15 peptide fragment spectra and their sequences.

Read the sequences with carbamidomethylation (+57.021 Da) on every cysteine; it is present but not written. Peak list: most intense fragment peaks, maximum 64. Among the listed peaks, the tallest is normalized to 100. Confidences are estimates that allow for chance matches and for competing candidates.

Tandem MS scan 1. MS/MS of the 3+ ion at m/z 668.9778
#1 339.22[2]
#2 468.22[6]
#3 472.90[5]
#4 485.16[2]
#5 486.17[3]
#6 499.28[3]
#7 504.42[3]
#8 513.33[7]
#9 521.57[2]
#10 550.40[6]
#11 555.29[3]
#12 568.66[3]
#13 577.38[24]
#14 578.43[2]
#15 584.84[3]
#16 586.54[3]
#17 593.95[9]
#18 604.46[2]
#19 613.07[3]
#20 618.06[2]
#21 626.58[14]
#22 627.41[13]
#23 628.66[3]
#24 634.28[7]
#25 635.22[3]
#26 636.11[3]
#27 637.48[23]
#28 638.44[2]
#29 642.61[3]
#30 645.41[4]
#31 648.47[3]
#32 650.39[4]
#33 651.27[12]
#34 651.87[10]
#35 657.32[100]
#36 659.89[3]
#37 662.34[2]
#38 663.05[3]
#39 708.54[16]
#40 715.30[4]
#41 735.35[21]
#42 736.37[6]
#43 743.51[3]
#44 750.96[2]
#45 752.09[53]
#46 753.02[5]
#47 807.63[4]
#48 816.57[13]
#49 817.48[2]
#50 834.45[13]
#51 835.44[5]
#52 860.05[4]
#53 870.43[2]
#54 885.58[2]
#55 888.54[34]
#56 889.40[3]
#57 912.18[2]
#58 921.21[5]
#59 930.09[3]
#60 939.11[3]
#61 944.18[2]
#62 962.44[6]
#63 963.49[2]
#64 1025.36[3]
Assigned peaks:
634.28	y6
735.35	y7 +T
834.45	y8 +V
962.44	y9 +Q
550.40	y10++ +H
593.95	y11++ +S
637.48	y12++ +S
708.54	y14++ +AA
752.09	y15++ +S
816.57	y16++ +E
860.05	y17++ +S
888.54	y18++ +G
939.11	y19++ +T
577.38	b12-H2O++
626.58	y19+++ or b13-H2O++
635.22	y6 isotope
736.37	y7 isotope
835.44	y8 isotope
963.49	y9 isotope
Suggested sequence: QTGSESAASSHQVTSNNTAK (almost certain, 99%)
Modifications: none; Calculated mass: 2003.9144 Da; Explained intensity: 50%; Order not shown by the fragments: S15-K20

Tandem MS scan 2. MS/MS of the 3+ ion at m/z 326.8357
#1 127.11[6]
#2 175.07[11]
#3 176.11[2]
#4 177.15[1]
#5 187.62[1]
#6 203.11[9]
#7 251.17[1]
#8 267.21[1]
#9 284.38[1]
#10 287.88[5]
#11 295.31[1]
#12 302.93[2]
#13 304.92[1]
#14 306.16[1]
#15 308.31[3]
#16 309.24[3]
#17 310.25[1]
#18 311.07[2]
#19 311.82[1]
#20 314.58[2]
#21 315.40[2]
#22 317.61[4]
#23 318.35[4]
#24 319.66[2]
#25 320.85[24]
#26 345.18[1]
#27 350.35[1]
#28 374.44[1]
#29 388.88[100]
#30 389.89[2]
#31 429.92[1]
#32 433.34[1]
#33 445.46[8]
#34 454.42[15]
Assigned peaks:
287.88	y5++
388.88	y7++ +SD
454.42	y8++ +M
175.07	a2
203.11	b2 or b4++
320.85	precursor-H2O+++
Suggested sequence: AMSDAEVKK (almost certain, 99%)
Modifications: none; Calculated mass: 977.4852 Da; Explained intensity: 73%; Order not shown by the fragments: S3-D4, A5-K9

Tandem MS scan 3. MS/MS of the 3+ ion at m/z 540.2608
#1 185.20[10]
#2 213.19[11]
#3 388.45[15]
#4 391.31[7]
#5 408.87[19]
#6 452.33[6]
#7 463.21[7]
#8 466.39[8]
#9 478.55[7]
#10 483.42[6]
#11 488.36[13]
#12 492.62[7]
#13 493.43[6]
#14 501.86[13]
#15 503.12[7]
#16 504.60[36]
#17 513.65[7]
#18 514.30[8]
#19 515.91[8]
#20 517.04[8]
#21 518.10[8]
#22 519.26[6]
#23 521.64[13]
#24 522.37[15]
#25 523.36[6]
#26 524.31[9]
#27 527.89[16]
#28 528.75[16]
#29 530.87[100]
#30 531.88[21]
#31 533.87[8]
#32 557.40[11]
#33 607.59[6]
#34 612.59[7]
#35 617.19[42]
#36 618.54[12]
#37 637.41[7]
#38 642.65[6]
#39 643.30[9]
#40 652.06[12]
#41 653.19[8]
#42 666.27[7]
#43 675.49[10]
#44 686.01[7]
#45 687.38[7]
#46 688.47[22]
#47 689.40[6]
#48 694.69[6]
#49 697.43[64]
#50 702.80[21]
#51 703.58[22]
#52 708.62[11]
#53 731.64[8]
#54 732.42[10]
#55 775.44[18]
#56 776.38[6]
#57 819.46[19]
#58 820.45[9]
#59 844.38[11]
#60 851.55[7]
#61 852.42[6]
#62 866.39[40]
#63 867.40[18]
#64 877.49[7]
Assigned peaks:
617.19	y6
688.47	y7 +A
775.44	y8 +S
213.19	b2 +VL
844.38	b7
466.39	b8++ +S
501.86	b9++ +A
652.06	b12++ +NDA
708.62	b13++ +I
185.20	a2
388.45	y8++ or y4
689.40	y7 isotope
776.38	y8 isotope
Suggested sequence: VLDHDTYSANDAIGK (almost certain, 99%)
Modifications: none; Calculated mass: 1617.7635 Da; Explained intensity: 21%; Order not shown by the fragments: V1-L2, D3-Y7, N10-A12, G14-K15

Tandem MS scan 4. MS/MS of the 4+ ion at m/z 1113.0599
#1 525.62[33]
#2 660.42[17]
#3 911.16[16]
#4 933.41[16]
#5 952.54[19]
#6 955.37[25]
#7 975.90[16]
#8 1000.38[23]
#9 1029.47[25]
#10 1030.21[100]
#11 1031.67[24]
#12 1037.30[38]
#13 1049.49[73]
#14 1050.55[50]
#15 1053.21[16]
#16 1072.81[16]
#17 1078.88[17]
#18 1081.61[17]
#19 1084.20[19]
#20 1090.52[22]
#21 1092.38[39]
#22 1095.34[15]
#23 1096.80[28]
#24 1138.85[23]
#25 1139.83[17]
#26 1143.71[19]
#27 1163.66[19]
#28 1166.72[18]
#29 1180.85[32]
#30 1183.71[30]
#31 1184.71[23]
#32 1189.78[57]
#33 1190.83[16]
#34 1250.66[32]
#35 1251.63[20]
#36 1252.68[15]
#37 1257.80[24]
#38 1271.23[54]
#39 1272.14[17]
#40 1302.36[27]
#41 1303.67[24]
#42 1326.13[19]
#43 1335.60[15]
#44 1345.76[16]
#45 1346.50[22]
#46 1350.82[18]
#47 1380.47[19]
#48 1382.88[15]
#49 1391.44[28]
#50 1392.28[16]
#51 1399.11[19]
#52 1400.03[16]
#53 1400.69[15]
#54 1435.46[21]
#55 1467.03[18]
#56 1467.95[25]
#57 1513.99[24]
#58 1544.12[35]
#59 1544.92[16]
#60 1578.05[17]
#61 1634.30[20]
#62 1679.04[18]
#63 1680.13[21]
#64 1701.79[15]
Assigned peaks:
952.54	y8
1049.49	y9 +P
525.62	y9++
1163.66	y10 +N
1250.66	y11 +S
1189.78	y22++
1271.23	y23++ +Y
1335.60	y24++ +Q
1399.11	y25++ +Q
933.41	y25+++
1183.71	b11
1380.47	b25++
1544.12	b28++ +KQA
1180.85	y22-H2O++
1166.72	b11-NH3
1435.46	b26-H2O++
1050.55	y9 isotope
1184.71	b11 isotope
1251.63	y11 isotope
Suggested sequence: VQAVLNESQTILQDIQQYTGATEDIKQAISNPTNDAFQEK (highly likely, 90%)
Modifications: none; Calculated mass: 4448.1983 Da; Explained intensity: 37%; Order not shown by the fragments: V1-I11, L12-I15, T19-I25, K26-A28, T33-K40

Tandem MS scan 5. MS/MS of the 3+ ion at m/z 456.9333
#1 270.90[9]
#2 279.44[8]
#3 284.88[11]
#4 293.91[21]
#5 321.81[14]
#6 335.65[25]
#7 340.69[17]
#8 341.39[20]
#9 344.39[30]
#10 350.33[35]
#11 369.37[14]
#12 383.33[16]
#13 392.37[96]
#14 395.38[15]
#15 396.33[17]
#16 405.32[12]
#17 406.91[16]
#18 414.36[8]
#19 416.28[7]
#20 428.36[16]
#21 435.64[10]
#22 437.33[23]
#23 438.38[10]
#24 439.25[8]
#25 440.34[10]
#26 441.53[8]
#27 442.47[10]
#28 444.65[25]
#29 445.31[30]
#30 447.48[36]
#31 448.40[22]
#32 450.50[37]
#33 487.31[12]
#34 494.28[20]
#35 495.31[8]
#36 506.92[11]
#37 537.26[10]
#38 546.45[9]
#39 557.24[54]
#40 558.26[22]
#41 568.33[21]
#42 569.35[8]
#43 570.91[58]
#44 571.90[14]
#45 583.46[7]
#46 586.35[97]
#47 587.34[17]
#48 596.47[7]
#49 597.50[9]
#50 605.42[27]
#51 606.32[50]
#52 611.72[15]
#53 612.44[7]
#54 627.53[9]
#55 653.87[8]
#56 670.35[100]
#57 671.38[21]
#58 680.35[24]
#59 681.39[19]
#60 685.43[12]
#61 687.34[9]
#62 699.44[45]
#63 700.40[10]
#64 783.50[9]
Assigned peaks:
586.35	y5
699.44	y6 +I
350.33	y6++
406.91	y7++ +I
279.44	b5++
670.35	b6 +I
335.65	b6++
783.50	b7 +I
392.37	b7++
506.92	b9++ +QT
447.48	b8-H2O++
414.36	a4
557.24	b5 or y10++
587.34	y5 isotope
671.38	b6 isotope
700.40	y6 isotope
Suggested sequence: RVEGDIIQTPIK (almost certain, 99%)
Modifications: none; Calculated mass: 1367.7773 Da; Explained intensity: 42%; Order not shown by the fragments: R1-D5, Q8-T9, P10-K12

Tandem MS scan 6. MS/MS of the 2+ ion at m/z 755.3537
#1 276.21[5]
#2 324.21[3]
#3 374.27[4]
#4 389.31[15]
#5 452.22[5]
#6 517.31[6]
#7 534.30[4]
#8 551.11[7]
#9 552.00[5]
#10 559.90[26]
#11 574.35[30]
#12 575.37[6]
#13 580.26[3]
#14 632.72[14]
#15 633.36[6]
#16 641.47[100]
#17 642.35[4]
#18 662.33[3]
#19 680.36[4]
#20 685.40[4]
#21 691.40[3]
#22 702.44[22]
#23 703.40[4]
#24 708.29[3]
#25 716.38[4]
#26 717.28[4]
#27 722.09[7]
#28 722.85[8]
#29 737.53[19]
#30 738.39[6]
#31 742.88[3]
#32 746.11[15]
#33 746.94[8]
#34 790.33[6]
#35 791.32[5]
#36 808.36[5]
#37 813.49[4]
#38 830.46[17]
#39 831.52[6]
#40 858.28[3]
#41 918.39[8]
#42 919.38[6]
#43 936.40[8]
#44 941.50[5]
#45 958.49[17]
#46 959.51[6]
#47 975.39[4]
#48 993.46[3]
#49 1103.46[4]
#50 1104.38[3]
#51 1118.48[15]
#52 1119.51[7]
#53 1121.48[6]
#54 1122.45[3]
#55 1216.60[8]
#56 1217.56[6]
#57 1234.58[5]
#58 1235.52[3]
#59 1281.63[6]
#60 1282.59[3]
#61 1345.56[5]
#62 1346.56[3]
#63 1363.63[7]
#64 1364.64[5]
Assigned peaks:
276.21	y2 +EK
389.31	y3 +L
517.31	y4 +Q
574.35	y5 +G
702.44	y6 +Q
830.46	y7 +Q
958.49	y8 +Q
1118.48	y9 +C
559.90	y9++
1281.63	y10 +Y
641.47	y10++
680.36	b5
808.36	b6 +Q
936.40	b7 +Q
993.46	b8 +G
1121.48	b9 +Q
1234.58	b10 +L
685.40	y6-NH3
813.49	y7-NH3
941.50	y8-NH3
374.27	b3-H2O
534.30	b4-H2O
662.33	b5-H2O
790.33	b6-H2O
918.39	b7-H2O
975.39	b8-H2O
1103.46	b9-H2O
1216.60	b10-H2O
1345.56	b11-H2O
746.11	precursor-H2O++
575.37	y5 isotope
703.40	y6 isotope
831.52	y7 isotope
959.51	y8 isotope
1119.51	y9 isotope
1122.45	b9 isotope
1235.52	b10 isotope
1282.59	y10 isotope
Suggested sequence: EVYCQQQGQLEK (almost certain, 99%)
Modifications: only the fixed ones; Calculated mass: 1508.6929 Da; Explained intensity: 73%; Order not shown by the fragments: E1-V2, E11-K12

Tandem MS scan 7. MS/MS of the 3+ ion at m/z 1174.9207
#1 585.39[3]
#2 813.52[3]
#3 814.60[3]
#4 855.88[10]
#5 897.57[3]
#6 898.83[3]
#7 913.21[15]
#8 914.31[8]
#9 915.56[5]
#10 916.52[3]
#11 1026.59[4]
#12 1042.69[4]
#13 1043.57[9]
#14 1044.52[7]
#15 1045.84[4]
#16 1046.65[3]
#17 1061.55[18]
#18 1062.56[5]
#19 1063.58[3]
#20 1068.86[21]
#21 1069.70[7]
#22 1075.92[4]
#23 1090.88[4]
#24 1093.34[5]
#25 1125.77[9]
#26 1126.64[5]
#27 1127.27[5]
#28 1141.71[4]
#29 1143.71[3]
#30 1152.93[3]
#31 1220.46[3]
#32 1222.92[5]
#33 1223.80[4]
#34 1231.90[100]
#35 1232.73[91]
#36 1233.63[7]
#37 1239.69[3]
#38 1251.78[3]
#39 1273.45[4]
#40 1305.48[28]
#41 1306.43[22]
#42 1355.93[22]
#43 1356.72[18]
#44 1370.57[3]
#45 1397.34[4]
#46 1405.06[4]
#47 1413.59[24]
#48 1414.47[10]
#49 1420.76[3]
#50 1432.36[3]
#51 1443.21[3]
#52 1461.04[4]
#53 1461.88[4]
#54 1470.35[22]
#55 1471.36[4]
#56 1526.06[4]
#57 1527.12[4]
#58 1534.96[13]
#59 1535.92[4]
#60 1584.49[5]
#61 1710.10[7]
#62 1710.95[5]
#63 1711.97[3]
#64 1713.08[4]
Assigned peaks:
1710.10	y16
855.88	y16++
913.21	y17++ +D
1068.86	y20++ +PTI
1125.77	y21++ +N
1231.90	y23++ +PD
1305.48	y24++ +F
585.39	b5
813.52	b7 +LD
1061.55	b9 +TF
1043.57	b9-H2O
1355.93	y12 or y25++
1413.59	y26++ or b26++
1062.56	b9 isotope
1710.95	y16 isotope
Suggested sequence: INEVELDTFPDNPTIDPVTGDVLLGCHPIGFK (highly likely, 90%)
Modifications: only the fixed ones; Calculated mass: 3521.7388 Da; Explained intensity: 44%; Order not shown by the fragments: I1-E5, L6-D7, P10-D11, P13-I15, P17-K32

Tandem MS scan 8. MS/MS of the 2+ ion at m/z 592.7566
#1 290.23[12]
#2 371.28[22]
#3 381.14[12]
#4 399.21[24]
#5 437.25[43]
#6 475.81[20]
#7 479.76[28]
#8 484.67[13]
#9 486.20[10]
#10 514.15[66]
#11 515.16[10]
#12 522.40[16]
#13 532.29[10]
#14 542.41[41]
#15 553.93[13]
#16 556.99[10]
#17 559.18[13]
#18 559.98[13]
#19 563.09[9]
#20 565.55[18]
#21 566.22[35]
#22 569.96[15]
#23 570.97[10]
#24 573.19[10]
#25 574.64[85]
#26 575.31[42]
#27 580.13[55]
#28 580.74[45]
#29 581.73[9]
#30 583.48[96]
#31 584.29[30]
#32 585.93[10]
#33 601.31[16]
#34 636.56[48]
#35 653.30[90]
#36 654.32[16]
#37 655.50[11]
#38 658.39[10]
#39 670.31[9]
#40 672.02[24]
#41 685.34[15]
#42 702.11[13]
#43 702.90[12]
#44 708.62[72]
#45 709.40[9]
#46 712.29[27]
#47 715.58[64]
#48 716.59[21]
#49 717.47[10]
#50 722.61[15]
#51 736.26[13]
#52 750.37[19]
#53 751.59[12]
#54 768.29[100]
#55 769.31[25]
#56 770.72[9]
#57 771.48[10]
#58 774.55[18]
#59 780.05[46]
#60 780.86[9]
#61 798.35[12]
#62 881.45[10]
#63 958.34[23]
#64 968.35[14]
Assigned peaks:
290.23	y2 +DR
437.25	y3 +F
566.22	y4 +E
653.30	y5 +S
768.29	y6 +D
881.45	y7 +L
968.35	y8 +S
532.29	b5
399.21	b4-H2O
514.15	b5-H2O
601.31	b6-H2O
583.48	precursor-H2O++
515.16	b5-H2O isotope
654.32	y5 isotope
769.31	y6 isotope
Suggested sequence: ESSLDSEFDR (almost certain, 99%)
Modifications: none; Calculated mass: 1183.4993 Da; Explained intensity: 34%; Order not shown by the fragments: E1-S2, D9-R10

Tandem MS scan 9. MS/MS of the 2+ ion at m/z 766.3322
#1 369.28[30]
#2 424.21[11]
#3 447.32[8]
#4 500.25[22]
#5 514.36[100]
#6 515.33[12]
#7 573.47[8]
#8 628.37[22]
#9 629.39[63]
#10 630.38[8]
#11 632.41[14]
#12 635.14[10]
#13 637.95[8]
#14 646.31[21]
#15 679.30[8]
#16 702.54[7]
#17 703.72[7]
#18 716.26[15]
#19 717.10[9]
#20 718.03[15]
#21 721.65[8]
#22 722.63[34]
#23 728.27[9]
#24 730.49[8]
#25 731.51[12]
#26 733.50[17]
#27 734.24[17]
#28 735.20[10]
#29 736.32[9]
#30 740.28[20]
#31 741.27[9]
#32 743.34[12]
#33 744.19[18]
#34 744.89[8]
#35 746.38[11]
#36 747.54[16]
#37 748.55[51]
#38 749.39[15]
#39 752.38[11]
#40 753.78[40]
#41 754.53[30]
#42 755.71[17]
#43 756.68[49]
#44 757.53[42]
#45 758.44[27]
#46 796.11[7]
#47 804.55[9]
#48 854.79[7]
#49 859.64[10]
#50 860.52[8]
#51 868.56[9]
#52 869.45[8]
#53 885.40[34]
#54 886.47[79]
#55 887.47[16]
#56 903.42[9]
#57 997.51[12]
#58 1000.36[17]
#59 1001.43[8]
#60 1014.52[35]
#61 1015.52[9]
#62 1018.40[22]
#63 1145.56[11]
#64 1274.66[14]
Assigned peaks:
514.36	y4
629.39	y5 +D
758.44	y6 +E
886.47	y7 +Q
1014.52	y8 +Q
1145.56	y9 +M
573.47	y9++
1274.66	y10 +E
637.95	y10++
646.31	b5
903.42	b7 +QE
1018.40	b8 +D
997.51	y8-NH3
369.28	b3-H2O
500.25	b4-H2O
628.37	b5-H2O
885.40	b7-H2O
1000.36	b8-H2O
746.38	a6
515.33	y4 isotope
630.38	y5 isotope
887.47	y7 isotope
1015.52	y8 isotope
Suggested sequence: EQEMQQEDPIER (highly likely, 90%)
Modifications: none; Calculated mass: 1530.6620 Da; Explained intensity: 48%; Order not shown by the fragments: E1-Q2, P9-R12

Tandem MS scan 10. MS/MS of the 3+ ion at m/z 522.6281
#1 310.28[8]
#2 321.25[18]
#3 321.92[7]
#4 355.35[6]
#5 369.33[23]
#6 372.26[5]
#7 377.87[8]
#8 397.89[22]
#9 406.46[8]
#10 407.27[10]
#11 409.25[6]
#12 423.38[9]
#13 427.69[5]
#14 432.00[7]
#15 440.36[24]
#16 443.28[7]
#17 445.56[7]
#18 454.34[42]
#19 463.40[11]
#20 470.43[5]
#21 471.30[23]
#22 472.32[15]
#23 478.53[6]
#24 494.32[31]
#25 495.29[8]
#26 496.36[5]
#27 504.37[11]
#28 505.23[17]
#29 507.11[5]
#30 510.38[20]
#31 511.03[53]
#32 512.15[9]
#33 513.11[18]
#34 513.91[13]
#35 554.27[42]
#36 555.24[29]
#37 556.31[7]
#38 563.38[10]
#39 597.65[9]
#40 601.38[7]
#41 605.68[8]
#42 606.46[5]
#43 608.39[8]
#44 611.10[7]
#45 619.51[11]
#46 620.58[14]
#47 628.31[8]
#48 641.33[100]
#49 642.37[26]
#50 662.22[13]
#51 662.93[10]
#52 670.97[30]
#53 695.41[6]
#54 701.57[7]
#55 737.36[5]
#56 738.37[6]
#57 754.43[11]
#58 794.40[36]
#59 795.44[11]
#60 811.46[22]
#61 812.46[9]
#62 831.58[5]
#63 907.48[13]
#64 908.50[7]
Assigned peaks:
310.28	y2 +YK
423.38	y3 +L
494.32	y4 +A
641.33	y5 +F
321.25	y5++
754.43	y6 +I
377.87	y6++
811.46	y7 +G
406.46	y7++
605.68	y10++ +RNE
662.22	y11++ +L
463.40	b8++
608.39	b5-H2O
454.34	b8-H2O++
794.40	b7-H2O or y7-NH3
642.37	y5 isotope
Suggested sequence: ELLRNEGIFALYK (almost certain, 99%)
Modifications: none; Calculated mass: 1564.8613 Da; Explained intensity: 38%; Order not shown by the fragments: E1-L2, R4-E6, Y12-K13

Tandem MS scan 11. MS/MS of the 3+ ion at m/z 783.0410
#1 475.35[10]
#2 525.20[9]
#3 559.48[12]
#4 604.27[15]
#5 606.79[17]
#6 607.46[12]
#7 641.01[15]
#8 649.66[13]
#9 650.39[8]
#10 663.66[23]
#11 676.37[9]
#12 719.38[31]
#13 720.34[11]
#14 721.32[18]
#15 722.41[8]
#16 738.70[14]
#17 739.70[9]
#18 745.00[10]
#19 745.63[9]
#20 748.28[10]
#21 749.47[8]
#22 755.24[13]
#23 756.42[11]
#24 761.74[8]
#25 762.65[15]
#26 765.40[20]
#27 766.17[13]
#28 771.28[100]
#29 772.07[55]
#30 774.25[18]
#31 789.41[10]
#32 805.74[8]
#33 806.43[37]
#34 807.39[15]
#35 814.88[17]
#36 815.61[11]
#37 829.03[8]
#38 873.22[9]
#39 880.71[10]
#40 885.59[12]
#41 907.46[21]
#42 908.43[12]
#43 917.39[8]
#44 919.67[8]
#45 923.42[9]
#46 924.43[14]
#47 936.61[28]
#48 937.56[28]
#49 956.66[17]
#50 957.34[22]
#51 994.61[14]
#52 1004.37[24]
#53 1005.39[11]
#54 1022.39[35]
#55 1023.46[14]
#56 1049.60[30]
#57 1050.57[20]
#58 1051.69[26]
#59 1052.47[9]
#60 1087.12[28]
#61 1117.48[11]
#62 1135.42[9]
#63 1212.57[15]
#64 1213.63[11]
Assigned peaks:
475.35	y4
604.27	y5 +E
719.38	y6 +D
806.43	y7 +S
907.46	y8 +T
1022.39	y9 +D
1135.42	y10 +L
676.37	b6
936.61	b8 +LF
1049.60	b9 +I
1212.57	b10 +Y
606.79	b10++
663.66	b11++ +L
814.88	b14++ +DTS
994.61	b17++ +DED
1051.69	b18++ +N
1087.12	b19++ +A
919.67	b8-NH3
789.41	b7 or y7-NH3
720.34	y6 isotope
807.39	y7 isotope
908.43	y8 isotope
1023.46	y9 isotope
1050.57	b9 isotope
1213.63	b10 isotope
Suggested sequence: DFKGEVLFIYLDTSDEDNAR (almost certain, 99%)
Modifications: none; Calculated mass: 2346.1016 Da; Explained intensity: 43%; Order not shown by the fragments: D1-V6, L7-F8

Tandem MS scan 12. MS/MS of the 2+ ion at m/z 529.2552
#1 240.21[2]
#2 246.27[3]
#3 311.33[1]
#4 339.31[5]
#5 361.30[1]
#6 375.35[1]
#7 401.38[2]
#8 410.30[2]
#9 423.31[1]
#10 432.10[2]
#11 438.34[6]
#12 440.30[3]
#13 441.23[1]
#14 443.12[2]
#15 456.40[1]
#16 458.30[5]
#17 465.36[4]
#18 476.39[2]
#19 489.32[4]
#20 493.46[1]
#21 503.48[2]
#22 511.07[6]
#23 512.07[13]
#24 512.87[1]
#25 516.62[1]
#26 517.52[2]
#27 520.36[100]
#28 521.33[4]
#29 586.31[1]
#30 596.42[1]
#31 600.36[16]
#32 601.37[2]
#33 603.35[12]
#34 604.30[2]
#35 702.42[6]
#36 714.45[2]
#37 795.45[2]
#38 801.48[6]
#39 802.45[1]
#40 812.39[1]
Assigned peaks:
246.27	y2 +AR
600.36	y6
714.45	y7 +N
801.48	y8 +S
465.36	y9++ +Q
458.30	b5
440.30	b5-H2O
520.36	precursor-H2O++
601.37	y6 isotope
802.45	y8 isotope
Suggested sequence: GAQSNPAADAR (almost certain, 99%)
Modifications: none; Calculated mass: 1056.4948 Da; Explained intensity: 62%; Order not shown by the fragments: G1-A2, P6-D9, A10-R11

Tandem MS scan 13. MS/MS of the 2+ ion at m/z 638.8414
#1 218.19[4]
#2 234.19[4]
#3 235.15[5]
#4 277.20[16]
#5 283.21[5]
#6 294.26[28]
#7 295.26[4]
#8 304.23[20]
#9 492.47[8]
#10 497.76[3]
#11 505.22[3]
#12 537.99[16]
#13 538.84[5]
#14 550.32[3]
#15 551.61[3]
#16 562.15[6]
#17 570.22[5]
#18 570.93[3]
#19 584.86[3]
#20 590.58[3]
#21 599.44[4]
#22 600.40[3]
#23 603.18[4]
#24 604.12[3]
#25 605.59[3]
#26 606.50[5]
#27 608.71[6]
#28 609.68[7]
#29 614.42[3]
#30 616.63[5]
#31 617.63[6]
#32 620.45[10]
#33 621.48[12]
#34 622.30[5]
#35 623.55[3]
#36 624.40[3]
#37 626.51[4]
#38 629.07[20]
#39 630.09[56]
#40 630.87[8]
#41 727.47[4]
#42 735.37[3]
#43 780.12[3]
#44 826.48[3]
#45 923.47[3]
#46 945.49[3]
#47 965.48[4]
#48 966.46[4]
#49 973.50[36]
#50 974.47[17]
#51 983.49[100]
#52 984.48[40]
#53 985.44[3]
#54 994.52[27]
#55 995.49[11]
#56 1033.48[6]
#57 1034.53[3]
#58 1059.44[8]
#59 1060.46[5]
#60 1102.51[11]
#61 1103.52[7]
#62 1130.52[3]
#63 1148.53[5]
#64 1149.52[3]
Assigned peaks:
304.23	y2 +ER
983.49	y9
492.47	y9++
973.50	b9
1102.51	b10 +E
965.48	y9-H2O
277.20	b2-NH3
826.48	b8-H2O
945.49	a9
294.26	b2 or b5++
630.09	precursor-H2O++
974.47	b9 isotope
984.48	y9 isotope
1103.52	b10 isotope
Suggested sequence: HRPPVGSIEER (highly likely, 90%)
Modifications: none; Calculated mass: 1275.6684 Da; Explained intensity: 55%; Order not shown by the fragments: H1-R2, P3-E9

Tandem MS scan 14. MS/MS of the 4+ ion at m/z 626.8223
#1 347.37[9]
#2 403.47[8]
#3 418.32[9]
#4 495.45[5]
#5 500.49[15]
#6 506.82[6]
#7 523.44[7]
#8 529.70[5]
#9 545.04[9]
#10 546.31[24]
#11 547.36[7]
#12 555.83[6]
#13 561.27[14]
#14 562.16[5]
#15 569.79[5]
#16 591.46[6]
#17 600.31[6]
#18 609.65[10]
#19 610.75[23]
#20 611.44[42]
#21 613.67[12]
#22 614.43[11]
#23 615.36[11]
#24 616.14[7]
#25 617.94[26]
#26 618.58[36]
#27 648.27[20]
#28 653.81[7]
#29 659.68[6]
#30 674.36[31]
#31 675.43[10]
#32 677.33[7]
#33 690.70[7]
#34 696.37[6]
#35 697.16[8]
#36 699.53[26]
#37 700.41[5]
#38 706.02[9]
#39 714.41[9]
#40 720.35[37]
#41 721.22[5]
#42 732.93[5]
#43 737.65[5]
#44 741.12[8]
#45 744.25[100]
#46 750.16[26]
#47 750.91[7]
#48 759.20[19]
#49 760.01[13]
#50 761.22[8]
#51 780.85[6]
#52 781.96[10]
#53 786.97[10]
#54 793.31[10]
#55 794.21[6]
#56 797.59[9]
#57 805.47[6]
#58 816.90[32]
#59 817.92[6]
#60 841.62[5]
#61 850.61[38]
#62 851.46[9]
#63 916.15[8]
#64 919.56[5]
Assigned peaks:
347.37	y3 +SLK
418.32	y4 +A
546.31	y5 +Q
674.36	y6 +Q
805.47	y7 +M
403.47	y7++
919.56	y8 +N
600.31	b5
750.16	b13++
500.49	b13+++
793.31	b14++ +S
850.61	b15++ +N
916.15	b16++ +M
611.44	b16+++
720.35	b19+++ +QQA
699.53	b12++ or b6
786.97	b21+++ or y21-H2O+++
547.36	y5 isotope
675.43	y6 isotope
Suggested sequence: KDQVEVEELKQATSNMQQASLK (almost certain, 99%)
Modifications: none; Calculated mass: 2503.2588 Da; Explained intensity: 38%; Order not shown by the fragments: K1-E5, V6-T13, S20-K22

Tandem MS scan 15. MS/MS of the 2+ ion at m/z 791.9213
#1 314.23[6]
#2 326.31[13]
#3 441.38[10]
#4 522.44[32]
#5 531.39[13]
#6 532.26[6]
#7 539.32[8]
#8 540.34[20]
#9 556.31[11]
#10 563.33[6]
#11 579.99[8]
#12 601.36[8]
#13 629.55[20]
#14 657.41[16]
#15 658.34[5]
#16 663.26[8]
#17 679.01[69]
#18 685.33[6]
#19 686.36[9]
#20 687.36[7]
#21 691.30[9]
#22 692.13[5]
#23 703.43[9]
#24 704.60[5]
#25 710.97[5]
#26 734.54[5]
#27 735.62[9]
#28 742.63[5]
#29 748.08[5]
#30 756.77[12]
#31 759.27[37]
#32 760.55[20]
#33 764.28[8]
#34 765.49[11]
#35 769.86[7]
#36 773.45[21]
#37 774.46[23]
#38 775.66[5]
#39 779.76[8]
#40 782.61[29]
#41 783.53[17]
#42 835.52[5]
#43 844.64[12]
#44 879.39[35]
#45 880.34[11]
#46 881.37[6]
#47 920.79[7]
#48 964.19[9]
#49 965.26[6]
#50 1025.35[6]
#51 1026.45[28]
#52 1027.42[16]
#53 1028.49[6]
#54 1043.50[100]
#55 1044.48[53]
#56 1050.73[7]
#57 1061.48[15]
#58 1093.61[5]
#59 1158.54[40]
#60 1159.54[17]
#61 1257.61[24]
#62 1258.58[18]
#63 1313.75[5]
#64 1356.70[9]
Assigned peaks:
601.36	y4
1043.50	y8
522.44	y8++
1158.54	y9 +D
579.99	y9++
1257.61	y10 +V
629.55	y10++
1356.70	y11 +V
679.01	y11++
735.62	y12++ +L
326.31	b3 +LLV
540.34	b5 +VD
1026.45	y8-NH3
1093.61	b10-NH3
1027.42	y8-NH3 isotope
1044.48	y8 isotope
1159.54	y9 isotope
1258.58	y10 isotope
Suggested sequence: LLVVDPETDKYYK (almost certain, 99%)
Modifications: none; Calculated mass: 1581.8290 Da; Explained intensity: 50%; Order not shown by the fragments: P6-D9, K10-K13

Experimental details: Sample source (organism): Magallana gigas. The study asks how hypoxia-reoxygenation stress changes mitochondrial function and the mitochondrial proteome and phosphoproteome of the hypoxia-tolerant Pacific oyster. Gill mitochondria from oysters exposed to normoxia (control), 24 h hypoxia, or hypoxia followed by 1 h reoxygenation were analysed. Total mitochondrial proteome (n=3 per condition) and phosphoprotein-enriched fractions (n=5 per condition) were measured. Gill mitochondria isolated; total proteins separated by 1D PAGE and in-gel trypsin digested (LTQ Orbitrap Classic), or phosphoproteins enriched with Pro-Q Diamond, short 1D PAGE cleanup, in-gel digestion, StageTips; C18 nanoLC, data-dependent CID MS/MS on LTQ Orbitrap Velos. The peptides result from digestion with trypsin. Expect fragment mass errors of up to 0.5 m/z.